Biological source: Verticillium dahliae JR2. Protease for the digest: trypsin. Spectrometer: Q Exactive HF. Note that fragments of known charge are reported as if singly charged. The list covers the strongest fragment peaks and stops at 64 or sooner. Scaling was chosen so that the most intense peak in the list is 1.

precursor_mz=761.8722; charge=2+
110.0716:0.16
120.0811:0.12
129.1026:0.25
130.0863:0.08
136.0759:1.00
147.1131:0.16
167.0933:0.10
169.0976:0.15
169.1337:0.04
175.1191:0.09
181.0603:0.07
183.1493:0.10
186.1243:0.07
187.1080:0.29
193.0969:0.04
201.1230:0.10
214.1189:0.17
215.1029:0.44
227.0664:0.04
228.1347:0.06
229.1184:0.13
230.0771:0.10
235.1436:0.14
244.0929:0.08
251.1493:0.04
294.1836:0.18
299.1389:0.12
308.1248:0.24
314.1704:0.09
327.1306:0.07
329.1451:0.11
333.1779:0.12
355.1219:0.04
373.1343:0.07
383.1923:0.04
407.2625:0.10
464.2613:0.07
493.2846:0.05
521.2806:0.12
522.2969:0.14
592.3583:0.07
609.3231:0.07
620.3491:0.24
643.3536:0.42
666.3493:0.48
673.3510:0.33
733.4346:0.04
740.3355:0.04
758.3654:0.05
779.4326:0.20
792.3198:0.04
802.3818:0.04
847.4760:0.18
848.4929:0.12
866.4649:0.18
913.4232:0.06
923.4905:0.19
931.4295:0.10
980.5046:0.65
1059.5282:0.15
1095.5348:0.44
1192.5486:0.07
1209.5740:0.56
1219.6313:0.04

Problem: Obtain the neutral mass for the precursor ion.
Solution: The expression (m/z − 1.00728) × 2 evaluates to 1521.730 Da.

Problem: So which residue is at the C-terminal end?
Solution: Lysine, i.e. K.

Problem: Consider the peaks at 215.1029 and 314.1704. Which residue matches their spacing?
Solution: Difference 99.0675, in line with valine (V) (residue mass 99.0684).

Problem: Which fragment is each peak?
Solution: 147.1131 -> y1 +K, 294.1836 -> y2 +F, 407.2625 -> y3 +L, 522.2969 -> y4 +D, 609.3231 -> y5 +S, 666.3493 -> y6 +G, 779.4326 -> y7 +L, 866.4649 -> y8 +S, 923.4905 -> y9 +G, 980.5046 -> y10 +G, 1095.5348 -> y11 +D, 1209.5740 -> y12 +N, 215.1029 -> b2 +VD, 314.1704 -> b3 +V, 129.1026 -> y1-H2O, 130.0863 -> y1-NH3, 1192.5486 -> y12-NH3, 187.1080 -> a2, 186.1243 -> internal VN-CO, 201.1230 -> internal SL, 214.1189 -> internal VN, 229.1184 -> internal DL, 230.0771 -> internal ND, 329.1451 -> internal DVN, 120.0811 -> Imm-F

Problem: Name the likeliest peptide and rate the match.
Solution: VDVNDGGSLGSDLFK
Match probability: 0.99

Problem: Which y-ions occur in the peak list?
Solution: y1, y2, y3, y4, y5, y6, y7, y8, y9, y10, y11 and y12.

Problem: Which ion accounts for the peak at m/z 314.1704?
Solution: The signal at m/z 314.1704 is annotated b3: the first 3 residues (VDV), charge 1+.